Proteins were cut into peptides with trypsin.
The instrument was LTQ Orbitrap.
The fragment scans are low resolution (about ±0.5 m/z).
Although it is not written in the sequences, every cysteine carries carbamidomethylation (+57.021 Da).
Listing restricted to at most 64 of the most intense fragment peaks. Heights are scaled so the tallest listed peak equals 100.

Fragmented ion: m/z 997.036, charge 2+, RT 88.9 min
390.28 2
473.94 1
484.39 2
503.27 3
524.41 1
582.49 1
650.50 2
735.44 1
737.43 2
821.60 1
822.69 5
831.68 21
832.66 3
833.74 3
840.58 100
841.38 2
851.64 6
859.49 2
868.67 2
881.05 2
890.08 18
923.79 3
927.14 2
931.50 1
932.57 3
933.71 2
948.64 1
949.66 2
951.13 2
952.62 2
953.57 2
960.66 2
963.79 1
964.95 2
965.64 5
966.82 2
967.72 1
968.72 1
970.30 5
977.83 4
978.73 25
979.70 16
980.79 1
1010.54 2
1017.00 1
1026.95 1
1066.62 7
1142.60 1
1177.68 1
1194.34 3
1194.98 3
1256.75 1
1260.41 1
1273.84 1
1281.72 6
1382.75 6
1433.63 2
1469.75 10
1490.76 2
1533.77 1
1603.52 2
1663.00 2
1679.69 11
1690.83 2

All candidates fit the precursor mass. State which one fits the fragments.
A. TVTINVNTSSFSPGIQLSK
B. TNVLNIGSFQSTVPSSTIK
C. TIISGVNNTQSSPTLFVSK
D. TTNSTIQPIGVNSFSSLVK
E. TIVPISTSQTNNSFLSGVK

Select E (TIVPISTSQTNNSFLSGVK). Matched b and y ion counts: 0 for A, 4 for B, 4 for C, 2 for D and 22 for E.

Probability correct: 0.99
Marked peaks: y4 390.28; y5 503.27; y6 650.50; y8 851.64; y9 965.64; y10 1066.62; y12 1281.72; y13 1382.75; y14 1469.75; y16 1679.69; y16(2+) 840.58; y17(2+) 890.08; y16-H2O(2+) 831.68; y17-H2O(2+) 881.05; y9 iso1 966.82